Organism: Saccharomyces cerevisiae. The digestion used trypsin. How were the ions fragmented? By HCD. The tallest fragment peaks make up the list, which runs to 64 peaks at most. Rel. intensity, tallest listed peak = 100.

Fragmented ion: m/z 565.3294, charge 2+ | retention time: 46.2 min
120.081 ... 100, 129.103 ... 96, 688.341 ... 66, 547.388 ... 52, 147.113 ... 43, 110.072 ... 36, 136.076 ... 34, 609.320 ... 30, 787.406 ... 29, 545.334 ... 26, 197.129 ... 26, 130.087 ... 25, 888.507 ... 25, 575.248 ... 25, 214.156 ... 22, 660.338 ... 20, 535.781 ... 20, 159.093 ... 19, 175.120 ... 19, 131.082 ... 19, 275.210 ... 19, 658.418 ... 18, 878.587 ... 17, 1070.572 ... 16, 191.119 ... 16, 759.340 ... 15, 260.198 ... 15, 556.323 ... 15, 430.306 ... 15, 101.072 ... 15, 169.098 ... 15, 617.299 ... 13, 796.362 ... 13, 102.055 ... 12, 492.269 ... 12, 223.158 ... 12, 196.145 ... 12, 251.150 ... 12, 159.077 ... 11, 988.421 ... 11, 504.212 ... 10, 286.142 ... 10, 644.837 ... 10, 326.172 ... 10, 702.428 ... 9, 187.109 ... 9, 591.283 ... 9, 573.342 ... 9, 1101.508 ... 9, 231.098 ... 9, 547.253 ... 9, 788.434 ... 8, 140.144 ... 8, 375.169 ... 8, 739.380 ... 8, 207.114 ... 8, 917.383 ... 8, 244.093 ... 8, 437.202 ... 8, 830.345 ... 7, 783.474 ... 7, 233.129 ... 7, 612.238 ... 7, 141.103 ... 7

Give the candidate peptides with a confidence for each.
QLTEIN[Deamidated]GLLK [0.99]

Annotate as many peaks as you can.
101.072,a1
102.055,imm E
129.103,y1-H2O
130.087,y1-NH3
147.113,y1
214.156,a2
260.198,y2
326.172,b3-NH3
430.306,y4
545.334,y5
556.323,prec-H2O++
658.418,y6
888.507,y8

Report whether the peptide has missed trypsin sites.
None were missed.